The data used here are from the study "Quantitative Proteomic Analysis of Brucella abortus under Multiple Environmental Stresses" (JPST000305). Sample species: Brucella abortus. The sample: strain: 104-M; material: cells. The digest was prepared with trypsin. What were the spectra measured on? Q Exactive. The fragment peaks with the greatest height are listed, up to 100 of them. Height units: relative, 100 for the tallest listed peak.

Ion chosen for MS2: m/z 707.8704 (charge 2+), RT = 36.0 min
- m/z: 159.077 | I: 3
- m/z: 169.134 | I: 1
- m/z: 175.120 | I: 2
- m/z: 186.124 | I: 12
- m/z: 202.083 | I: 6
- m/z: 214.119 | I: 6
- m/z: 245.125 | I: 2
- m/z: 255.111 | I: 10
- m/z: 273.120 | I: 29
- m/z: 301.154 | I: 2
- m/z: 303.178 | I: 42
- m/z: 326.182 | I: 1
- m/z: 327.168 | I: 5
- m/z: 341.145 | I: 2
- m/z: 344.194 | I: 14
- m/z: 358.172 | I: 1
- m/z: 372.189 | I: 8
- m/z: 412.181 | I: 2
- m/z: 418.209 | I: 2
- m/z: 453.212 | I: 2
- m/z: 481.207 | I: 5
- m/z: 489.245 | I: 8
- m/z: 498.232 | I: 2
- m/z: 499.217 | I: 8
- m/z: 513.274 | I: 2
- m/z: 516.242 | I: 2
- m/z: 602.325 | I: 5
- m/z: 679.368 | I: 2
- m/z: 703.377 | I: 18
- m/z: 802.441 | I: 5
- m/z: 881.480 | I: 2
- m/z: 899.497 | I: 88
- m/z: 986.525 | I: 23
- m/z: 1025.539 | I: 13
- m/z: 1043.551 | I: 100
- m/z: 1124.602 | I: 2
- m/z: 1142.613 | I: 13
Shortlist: {"ASNVGSPVTLADQR": "confident, 99%"}
Modified residues: none; Chemical formula: C58H99N19O22; Precursor error: +3.6 ppm; Matched intensity: 96%; Cleavages seen: 12 of 13; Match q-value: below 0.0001; Protein match: Septum site-determining protein MinD (minD, Q577D4); Observed mass: 1413.726 Da; Order not fixed by the main ion series: A1-S2
Assigned peaks: [(1043.55, "y10"), (899.50, "y8"), (303.18, "y2"), (273.12, "b3"), (986.53, "y9"), (703.38, "y6"), (344.19, "a4"), (1142.61, "y11"), (1025.54, "y10-H2O"), (186.12, "internal NV-CO"), (255.11, "b3-H2O"), (489.25, "y4"), (499.22, "b6-NH3"), (372.19, "b4"), (214.12, "internal NV"), (202.08, "internal SN"), (602.33, "y5"), (802.44, "y7"), (159.08, "b2"), (175.12, "y1"), (245.13, "a3"), (516.24, "b6"), (412.18, "b5-NH3"), (498.23, "b6-H2O"), (418.21, "y3"), (1124.60, "y11-H2O"), (881.48, "y8-H2O"), (513.27, "y10-H2O++"), (301.15, "internal SNV"), (358.17, "internal SNVG")]